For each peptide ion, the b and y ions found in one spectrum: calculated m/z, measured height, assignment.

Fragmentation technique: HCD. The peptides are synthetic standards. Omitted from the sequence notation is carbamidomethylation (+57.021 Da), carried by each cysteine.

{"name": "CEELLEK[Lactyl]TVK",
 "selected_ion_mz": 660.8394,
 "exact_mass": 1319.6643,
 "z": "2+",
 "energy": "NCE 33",
 "mz": [147.11,246.18,347.23,395.24,547.34,676.39,789.47,902.56,1031.60,1160.64],
 "height": [3799,1282,3196,295,4468,7305,10000,6729,8687,1995],
 "label": ["y1","y2","y3","y6(2+)","y4","y5","y6","y7","y8","y9"]}

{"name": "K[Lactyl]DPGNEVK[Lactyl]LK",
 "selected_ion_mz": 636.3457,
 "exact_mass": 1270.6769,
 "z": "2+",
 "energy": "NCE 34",
 "mz": [147.11,260.20,316.15,460.31,478.77,559.38,688.42,802.47,859.49,956.54,1071.57],
 "height": [3118,418,3875,1621,5137,1066,676,805,2130,10000,733],
 "label": ["y1","y2","b2","y3","y8(2+)","y4","y5","y6","y7","y8","y9"]}

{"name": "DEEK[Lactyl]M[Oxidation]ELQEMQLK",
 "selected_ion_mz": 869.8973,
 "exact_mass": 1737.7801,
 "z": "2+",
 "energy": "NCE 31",
 "mz": [147.11,245.08,260.20,374.12,388.26,425.66,445.24,519.30,546.23,574.24,583.28,648.34,683.34,721.27,740.30,776.40,796.84,850.31,889.48,963.40,1018.52,1165.56,1365.68,1479.60,1494.72,1592.68],
 "height": [6040,6982,4363,3022,3193,100,155,6553,942,5518,1176,7168,2451,1573,247,10000,100,1765,6118,451,5522,7739,1599,42,70,111],
 "label": ["y1","b2","y2","b3","y3","b6(2+)","y7(2+)","y4","b8(2+)","b4","y9(2+)","y5","y10(2+)","b5","b11(2+)","y6","b12(2+)","b6","y7","b7","y8","y9","y10","b11","y11","b12"]}

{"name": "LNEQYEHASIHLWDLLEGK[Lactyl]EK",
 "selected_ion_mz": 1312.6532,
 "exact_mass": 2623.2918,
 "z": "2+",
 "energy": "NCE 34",
 "mz": [147.11,228.13,276.16,357.18,476.27,485.24,533.29,661.81,662.34,775.42,868.90,888.50,914.40,985.44,1003.53,1072.47,1185.55,1189.61,1239.60,1302.69,1322.61,1435.70,1439.75],
 "height": [2166,3928,2305,2791,2822,2781,10000,1482,3940,3335,1918,4607,4292,3867,1836,4072,1516,3462,1604,2305,3330,2722,3796],
 "label": ["y1","b2","y2","b3","y3","b4","y4","b11(2+)","y5","y6","b14(2+)","y7","b7","b8","y8","b9","b10","y9","b20(2+)","y10","b11","b12","y11"]}